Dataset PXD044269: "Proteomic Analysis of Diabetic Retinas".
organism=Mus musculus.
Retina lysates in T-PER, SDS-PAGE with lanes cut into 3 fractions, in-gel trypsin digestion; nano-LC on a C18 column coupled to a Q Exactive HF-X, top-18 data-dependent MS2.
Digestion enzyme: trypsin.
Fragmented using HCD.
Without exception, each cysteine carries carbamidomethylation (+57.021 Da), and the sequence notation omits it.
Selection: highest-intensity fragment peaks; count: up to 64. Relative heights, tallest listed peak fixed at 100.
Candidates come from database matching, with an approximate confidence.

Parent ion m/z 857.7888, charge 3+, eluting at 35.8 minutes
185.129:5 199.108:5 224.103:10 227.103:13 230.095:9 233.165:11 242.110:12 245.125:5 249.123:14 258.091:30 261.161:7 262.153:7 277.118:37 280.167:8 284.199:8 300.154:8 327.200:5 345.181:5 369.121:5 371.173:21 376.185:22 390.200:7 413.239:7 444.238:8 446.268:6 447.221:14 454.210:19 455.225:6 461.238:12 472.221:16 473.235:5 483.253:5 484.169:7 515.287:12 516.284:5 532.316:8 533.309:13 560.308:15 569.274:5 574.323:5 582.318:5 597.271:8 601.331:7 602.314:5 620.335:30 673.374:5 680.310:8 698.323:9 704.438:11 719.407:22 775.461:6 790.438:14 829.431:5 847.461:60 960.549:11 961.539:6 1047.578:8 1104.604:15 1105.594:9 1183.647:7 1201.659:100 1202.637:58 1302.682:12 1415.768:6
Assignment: FEVALLPEPCLTPGSLGAVSSALSR
Est. probability: 99%
Lower-ranked matches: none
PTMs: only the fixed ones; Formula: C114H187N29O36S; Theoretical neutral mass: 2570.3414 Da; Precursor mass error: +1.2 ppm; Share of listed intensity explained: 69%; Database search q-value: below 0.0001; From protein: Retinal guanylyl cyclase 1 (Gucy2e, P52785); Residues: 99-123; Species: Mus musculus
Ions assigned: 185.129 int(AL), 199.108 int(TP), 227.103 int(PE), 230.095 int(PC-CO), 245.125 y2-NH3+, 249.123 a2+, 258.091 int(PC), 262.153 y2+, 277.118 b2+, 300.154 int(EVA), 371.173 int(PCL), 376.185 b3+, 413.239 int(EVAL), 446.268 y4+, 447.221 b4+, 472.221 int(PCLT), 483.253 int(PGSLGA), 515.287 y5-H2O+, 516.284 y5-NH3+, 532.316 a5+, 533.309 y5+, 560.308 b5+, 569.274 int(PCLTP), 597.271 int(PEPCL), 601.331 y13++, 602.314 y6-H2O+, 620.335 y6+, 719.407 y7+, 790.438 y8+, 847.461 y9+, 960.549 y10+, 1047.578 y11+, 1104.604 y12+, 1183.647 y13-H2O+, 1201.659 y13+, 1302.682 y14+, 1415.768 y15+